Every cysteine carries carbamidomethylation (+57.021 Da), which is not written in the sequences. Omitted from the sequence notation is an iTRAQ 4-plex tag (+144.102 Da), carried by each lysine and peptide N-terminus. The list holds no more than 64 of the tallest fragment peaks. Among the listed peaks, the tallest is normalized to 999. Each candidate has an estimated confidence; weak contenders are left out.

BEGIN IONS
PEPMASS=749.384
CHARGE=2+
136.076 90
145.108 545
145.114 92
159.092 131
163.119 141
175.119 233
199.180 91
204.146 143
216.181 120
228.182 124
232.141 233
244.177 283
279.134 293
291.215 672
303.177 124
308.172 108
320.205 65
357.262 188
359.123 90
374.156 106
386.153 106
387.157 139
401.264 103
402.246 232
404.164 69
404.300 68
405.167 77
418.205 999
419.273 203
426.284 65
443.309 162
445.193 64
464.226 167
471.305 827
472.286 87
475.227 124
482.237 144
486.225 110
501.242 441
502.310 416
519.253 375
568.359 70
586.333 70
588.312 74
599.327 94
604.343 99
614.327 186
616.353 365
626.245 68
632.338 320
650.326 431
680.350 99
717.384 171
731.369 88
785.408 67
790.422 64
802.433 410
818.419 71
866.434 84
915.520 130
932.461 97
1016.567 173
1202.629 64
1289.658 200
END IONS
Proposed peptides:
  SADTLWNM[Oxidation]QK (near certain)
Formula: C59[13C]6H104N16[15N]2O20S; Matched intensity: 56%; Bond coverage: 9 of 9; From protein: L-lactate dehydrogenase C chain (Ldhc, P00342); Residues: 319-328; Protein's organism: Mus musculus; Order not fixed by the main ion series: none
Assignments: 145.11 -> intact tag, 159.09 -> imm W, 204.15 -> a1, 232.14 -> b1, 291.22 -> y1, 303.18 -> b2, 401.26 -> y2-H2O, 402.25 -> y2-NH3, 418.21 -> b3, 419.27 -> y2, 501.24 -> b4-H2O, 502.31 -> y3-CH4SO, 519.25 -> b4, 604.34 -> a5, 614.33 -> b5-H2O, 616.35 -> y4-CH4SO, 632.34 -> b5, 680.35 -> y4, 717.38 -> parent-CH4SO++, 790.42 -> a6, 802.43 -> y5-CH4SO, 818.42 -> b6, 866.43 -> y5, 915.52 -> y6-CH4SO, 932.46 -> b7, 1016.57 -> y7-CH4SO, 1202.63 -> y9-CH4SO

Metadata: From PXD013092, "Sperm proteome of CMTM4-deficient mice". The sample material stems from Mus musculus. Sample details: material: sperm; itraq mix: Cmtm4 knockout and wild type. Enzyme: trypsin. Mass spectrometer used: Q Exactive.